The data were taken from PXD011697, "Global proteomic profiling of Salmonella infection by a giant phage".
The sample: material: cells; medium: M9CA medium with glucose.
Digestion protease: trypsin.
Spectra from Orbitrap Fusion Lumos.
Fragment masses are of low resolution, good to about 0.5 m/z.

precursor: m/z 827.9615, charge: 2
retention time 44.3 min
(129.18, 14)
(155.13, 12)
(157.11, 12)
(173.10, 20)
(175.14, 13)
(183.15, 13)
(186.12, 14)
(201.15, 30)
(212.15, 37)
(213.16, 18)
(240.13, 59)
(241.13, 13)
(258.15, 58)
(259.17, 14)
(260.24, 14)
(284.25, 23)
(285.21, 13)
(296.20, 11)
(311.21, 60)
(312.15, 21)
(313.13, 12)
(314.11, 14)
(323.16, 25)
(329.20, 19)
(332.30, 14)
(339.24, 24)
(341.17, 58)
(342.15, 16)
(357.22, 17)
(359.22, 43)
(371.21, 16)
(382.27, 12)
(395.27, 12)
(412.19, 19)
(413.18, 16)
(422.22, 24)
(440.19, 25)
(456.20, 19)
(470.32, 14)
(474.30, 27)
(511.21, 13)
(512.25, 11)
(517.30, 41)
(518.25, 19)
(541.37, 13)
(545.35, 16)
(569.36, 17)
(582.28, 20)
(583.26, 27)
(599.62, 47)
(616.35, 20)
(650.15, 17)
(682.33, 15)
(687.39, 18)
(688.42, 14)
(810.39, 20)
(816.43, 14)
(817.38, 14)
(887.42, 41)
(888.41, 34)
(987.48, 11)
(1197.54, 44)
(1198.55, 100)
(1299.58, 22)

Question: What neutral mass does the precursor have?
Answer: The neutral mass is 1653.908 Da, from (m/z − 1.00728) × 2.

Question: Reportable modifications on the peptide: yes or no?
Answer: Yes. To report: carbamidomethylation on K13.

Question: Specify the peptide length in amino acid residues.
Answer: Residue count: 16.

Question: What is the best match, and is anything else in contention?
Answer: VGTVTPNVAEAVK[Carbamidomethyl]NAK
Confidence in the match: high
Next best: nothing close

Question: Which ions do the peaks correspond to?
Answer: 129.18: a2 or y1-H2O, 157.11: b2, 240.13: b3-H2O, 258.15: b3, 314.11: y3-H2O, 329.20: a4, 332.30: y3, 339.24: b4-H2O, 357.22: b4, 440.19: b5-H2O, 517.30: y4, 518.25: y4+i, 599.62: y11^2, 616.35: y5, 650.15: y12^2, 687.39: y6, 816.43: y7, 887.42: y8, 1197.54: y11

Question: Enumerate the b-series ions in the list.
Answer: b2, b3 and b4.

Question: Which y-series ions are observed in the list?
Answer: y3, y4, y5, y6, y7, y8, y11 and y12.

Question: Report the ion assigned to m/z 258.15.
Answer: Peak at m/z 258.15, assigned b3: the first 3 residues (VGT), charge 1+.